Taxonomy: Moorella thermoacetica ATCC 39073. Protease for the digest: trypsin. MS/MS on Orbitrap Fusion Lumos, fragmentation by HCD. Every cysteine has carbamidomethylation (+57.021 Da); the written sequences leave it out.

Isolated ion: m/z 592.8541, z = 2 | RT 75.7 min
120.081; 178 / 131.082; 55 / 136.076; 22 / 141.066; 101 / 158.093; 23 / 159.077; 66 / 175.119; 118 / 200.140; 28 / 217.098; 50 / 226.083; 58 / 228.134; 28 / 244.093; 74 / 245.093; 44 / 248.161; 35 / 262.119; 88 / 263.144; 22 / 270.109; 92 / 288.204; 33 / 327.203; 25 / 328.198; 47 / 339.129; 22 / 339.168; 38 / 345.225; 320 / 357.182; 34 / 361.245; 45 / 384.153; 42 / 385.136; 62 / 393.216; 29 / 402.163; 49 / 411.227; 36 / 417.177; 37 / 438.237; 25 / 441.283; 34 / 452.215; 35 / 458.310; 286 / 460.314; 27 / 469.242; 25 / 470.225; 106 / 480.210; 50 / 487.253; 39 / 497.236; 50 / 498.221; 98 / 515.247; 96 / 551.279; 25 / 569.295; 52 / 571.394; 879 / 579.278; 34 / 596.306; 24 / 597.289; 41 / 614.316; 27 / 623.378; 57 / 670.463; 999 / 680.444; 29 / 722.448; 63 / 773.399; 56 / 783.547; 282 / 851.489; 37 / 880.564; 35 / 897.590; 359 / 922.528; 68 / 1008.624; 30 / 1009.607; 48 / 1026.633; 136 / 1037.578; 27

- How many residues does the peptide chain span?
  Its length is 11 residues.

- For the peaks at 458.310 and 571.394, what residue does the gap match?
  A residue mass of 113.084, that of leucine or isoleucine (L/I), matches the observed gap of 113.084.

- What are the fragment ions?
  131.082: a2, 141.066: b2-H2O, 158.093: y1-NH3, 159.077: b2, 175.119: y1, 200.140: internal NL-CO, 226.083: internal EN-H2O, 228.134: internal NL, 244.093: internal EN, 270.109: b3-H2O, 288.204: y2, 327.203: internal NLV, 328.198: y3-NH3, 345.225: y3, 384.153: b4-H2O, 385.136: b4-NH3, 402.163: b4, 441.283: y4-NH3, 458.310: y4, 487.253: a5, 497.236: b5-H2O, 498.221: b5-NH3, 515.247: b5, 571.394: y5, 596.306: b6-H2O, 597.289: b6-NH3, 614.316: b6, 670.463: y6, 783.547: y7, 880.564: y8-NH3, 897.590: y8, 1008.624: y9-H2O, 1009.607: y9-NH3, 1026.633: y9

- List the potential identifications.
  GTENLVLIGIR
P(correct): 0.99
Competing matches: n/a
Probably mixed in: FNAEVYVLTK, 2+, precursor 592.32. Ions: 248.161: y2, 262.119: b2, 361.245: y3, 460.314: y4, 623.378: y5, 722.448: y6, 851.489: y7, 922.528: y8